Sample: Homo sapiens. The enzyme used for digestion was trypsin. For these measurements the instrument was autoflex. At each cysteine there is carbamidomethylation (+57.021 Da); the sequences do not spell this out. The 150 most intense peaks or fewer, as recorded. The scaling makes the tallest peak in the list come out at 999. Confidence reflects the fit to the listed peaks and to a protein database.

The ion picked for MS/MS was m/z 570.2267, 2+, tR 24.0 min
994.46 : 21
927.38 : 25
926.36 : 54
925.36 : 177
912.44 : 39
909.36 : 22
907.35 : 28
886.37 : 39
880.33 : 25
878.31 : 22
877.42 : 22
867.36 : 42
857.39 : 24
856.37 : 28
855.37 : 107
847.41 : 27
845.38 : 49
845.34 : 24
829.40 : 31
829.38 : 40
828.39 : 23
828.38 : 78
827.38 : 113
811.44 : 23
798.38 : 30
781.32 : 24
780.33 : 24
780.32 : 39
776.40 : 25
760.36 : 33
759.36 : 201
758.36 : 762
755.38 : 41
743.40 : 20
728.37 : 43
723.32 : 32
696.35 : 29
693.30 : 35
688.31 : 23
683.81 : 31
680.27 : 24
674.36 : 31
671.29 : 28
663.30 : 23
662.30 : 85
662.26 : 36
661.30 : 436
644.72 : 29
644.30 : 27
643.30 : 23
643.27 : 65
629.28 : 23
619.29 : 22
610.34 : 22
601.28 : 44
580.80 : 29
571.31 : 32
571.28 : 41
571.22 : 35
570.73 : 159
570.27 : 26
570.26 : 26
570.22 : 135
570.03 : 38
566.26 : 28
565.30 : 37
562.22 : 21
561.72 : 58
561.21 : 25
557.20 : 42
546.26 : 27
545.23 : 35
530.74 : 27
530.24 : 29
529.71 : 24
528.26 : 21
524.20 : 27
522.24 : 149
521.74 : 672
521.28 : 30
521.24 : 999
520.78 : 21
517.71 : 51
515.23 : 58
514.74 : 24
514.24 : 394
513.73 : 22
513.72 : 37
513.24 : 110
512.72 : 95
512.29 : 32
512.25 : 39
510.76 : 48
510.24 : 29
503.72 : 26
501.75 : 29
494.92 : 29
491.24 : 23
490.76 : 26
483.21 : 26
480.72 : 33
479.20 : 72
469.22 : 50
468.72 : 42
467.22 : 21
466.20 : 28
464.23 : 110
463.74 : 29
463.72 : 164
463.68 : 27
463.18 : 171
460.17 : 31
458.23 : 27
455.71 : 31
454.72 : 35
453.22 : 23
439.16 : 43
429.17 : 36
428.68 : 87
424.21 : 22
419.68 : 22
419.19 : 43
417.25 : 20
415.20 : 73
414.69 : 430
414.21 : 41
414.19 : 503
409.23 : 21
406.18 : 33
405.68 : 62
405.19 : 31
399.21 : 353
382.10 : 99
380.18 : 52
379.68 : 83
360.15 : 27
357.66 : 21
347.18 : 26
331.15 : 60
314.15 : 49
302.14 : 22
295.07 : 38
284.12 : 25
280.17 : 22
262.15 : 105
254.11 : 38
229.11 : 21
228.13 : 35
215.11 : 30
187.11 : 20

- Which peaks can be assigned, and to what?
  * 521.24 = p-H3PO4²⁺
* 758.36 = y6
* 521.74 = p-H3PO4²⁺ M+1
* 414.19 = y7-H3PO4²⁺
* 661.30 = y5
* 414.69 = y7-H3PO4²⁺ M+1
* 514.24 = y4
* 399.21 = y3
* 759.36 = y6 M+1
* 925.36 = y7
* 463.18 = y7²⁺
* 463.72 = y8-H3PO4²⁺
* 570.73 = p²⁺ M+1
* 522.24 = p-H3PO4²⁺ M+2
* 570.22 = p²⁺
* 827.38 = y7-H3PO4
* 464.23 = y8-H3PO4²⁺ M+1
* 262.15 = y2
* 382.10 = b3
* 512.72 = y8²⁺
* 662.30 = y5 M+1
* 379.68 = y6²⁺
* 828.38 = y7-H3PO4 M+1
* 415.20 = y7-H3PO4²⁺ M+2
* 643.27 = b6-H3PO4
* 331.15 = y5²⁺
* 561.72 = p-NH3²⁺
* 515.23 = y4 M+1
* 926.36 = y7 M+1
* 380.18 = y6²⁺ M+1
* 867.36 = b8-H3PO4
* 829.38 = y7-H3PO4 M+2
* 760.36 = y6 M+2
* 907.35 = y7-H2O
* 360.15 = int PFD
* 463.68 = y7²⁺ M+1
* 284.12 = b3-H3PO4
* 780.33 = b7-H3PO4
* 643.30 = y5-H2O
* 663.30 = y5 M+2
* 878.31 = b7
* 562.22 = p-NH3²⁺ M+1
* 187.11 = a2

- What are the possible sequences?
  1. DVS[Phospho]PFDHSR [99%]

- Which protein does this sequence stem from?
  Tyrosine-protein phosphatase non-receptor type 1 (PTPN1, P18031), residues 48 to 56.

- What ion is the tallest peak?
  The ion at m/z 521.24 is p-H3PO4²⁺, corresponding to the whole peptide after loss of phosphoric acid.